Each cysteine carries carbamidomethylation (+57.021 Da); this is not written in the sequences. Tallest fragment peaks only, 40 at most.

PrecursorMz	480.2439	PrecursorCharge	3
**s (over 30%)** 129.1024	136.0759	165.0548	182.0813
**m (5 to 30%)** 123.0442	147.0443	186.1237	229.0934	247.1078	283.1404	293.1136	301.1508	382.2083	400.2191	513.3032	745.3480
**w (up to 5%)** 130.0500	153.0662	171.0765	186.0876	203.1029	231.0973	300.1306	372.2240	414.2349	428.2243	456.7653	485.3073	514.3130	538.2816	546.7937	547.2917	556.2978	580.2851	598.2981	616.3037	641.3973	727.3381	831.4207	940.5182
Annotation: [(182.0813, "y1"), (301.1508, "b3"), (400.2191, "b4"), (513.3032, "b5"), (641.3973, "b6"), (940.5182, "b9"), (293.1136, "y2-H2O"), (283.1404, "b3-H2O"), (382.2083, "b4-H2O"), (372.2240, "a4"), (485.3073, "a5"), (186.0876, "internal NA"), (186.1237, "internal GK"), (203.1029, "internal TE-CO"), (229.0934, "internal NN"), (231.0973, "internal TE"), (300.1306, "internal NNA"), (428.2243, "internal KNNA"), (136.0759, "imm. Y")]
Match: DGKVIKNNASTEY, 99%
Chemical formula: C61H99N17O23 | Calculated mass: 1437.7100 Da | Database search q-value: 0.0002 | Protein: 60S ribosomal protein L3 (LOC113506956, A0A7E5WYP5) | Neutral mass: 1437.710 Da

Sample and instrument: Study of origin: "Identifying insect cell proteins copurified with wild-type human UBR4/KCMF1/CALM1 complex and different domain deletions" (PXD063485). The biological source of the sample is Trichoplusia ni. Recorded for this sample: strain: High Five cells; material: purified recombinant human UBR4/KCMF1/CALM1 complex with copurified insect proteins; extract: HisTrap affinity and size-exclusion purification. Digestion of the proteins employed Asp-N. Instrument = Orbitrap Exploris 480; fragmentation = HCD.